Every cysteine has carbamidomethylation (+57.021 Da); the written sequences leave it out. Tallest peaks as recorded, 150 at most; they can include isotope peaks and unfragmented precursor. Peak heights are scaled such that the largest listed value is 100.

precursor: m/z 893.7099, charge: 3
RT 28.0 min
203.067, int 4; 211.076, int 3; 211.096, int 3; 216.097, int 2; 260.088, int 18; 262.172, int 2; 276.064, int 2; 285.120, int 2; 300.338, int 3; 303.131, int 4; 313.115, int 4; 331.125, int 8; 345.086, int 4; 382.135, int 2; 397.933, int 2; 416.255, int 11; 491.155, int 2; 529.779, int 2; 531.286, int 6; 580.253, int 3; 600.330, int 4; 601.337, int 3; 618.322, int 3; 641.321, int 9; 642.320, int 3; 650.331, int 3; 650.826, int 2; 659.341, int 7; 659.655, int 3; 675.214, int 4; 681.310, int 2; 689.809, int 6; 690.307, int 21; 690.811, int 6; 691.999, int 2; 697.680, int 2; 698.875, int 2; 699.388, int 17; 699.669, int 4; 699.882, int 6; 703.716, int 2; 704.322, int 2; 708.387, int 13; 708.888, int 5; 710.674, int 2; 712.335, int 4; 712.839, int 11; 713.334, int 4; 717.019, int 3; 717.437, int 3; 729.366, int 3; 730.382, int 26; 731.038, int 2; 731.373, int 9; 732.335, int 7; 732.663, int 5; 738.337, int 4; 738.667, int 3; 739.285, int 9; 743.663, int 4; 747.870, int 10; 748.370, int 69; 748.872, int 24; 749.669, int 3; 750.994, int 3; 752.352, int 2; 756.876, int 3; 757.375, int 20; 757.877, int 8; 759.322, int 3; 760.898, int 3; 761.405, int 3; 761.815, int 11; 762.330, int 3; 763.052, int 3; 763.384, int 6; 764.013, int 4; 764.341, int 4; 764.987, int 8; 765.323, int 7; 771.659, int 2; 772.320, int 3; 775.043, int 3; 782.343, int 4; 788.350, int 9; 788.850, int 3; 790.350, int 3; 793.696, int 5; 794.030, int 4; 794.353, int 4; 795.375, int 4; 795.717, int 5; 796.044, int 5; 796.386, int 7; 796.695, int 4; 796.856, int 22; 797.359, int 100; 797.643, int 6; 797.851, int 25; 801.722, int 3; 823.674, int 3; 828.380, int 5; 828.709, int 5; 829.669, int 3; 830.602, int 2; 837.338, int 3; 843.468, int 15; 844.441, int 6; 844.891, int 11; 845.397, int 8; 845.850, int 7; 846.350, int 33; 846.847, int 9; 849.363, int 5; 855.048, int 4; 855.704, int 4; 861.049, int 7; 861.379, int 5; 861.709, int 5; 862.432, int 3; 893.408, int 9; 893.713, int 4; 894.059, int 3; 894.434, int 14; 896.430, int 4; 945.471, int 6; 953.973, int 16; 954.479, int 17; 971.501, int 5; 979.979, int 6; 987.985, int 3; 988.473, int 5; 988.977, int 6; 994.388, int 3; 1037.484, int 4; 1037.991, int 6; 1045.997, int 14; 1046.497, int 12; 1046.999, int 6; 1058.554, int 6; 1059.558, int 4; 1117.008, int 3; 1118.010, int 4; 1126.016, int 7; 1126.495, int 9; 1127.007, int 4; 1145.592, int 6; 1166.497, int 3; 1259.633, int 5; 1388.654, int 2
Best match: SDGACDS[+79.9663]PSSDK[+4.0251]ENSSQIAQDHQK[+4.0251]
Posterior probability: 0.98
Runners-up: none
Modified residues: phosphorylation on S7, a SILAC label on K12 and a SILAC label on K24 | Formula: C100H152[2H]8N33O49PS | Bonds covered: 16 of 23 | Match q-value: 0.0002 | Protein: Tyrosine-protein kinase BAZ1B (BAZ1B, Q9UIG0) | Precursor neutral mass: 2678.108 Da
Matched peaks:
203.067 → b2
260.088 → b3
262.172 → y2-NH3
303.131 → a4
313.115 → b4-H2O
331.125 → b4
416.255 → y3
491.155 → b5
529.779 → y9(2+)
531.286 → y4
641.321 → y5-H2O
642.320 → y5-H2O M+1
659.341 → y5
675.214 → b7-H3PO4
730.382 → y6
760.898 → y13(2+)
761.405 → y13(2+) M+1
843.468 → y7
861.049 → prec-H3PO4(3+)
861.379 → prec-H3PO4(3+) M+1
861.709 → prec-H3PO4(3+) M+2
893.713 → prec(3+)
896.430 → y16-H2O(2+)
945.471 → y17-NH3(2+)
953.973 → y17(2+)
954.479 → y17(2+) M+1
988.473 → y18-H3PO4(2+)
988.977 → y18-H3PO4(2+) M+1
1037.484 → y18(2+)
1037.991 → y18(2+) M+1
1045.997 → y19-H3PO4(2+)
1046.497 → y19-H3PO4(2+) M+1
1046.999 → y19-H3PO4(2+) M+2
1058.554 → y9
1059.558 → y9 M+1
1126.016 → y20-H3PO4(2+)
1145.592 → y10
1166.497 → y20-NH3(2+)
1259.633 → y11
1388.654 → y12

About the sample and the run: Sample from Homo sapiens. Enzyme: trypsin. The fragmentation method was HCD, and the measurements were made on Q Exactive HF-X.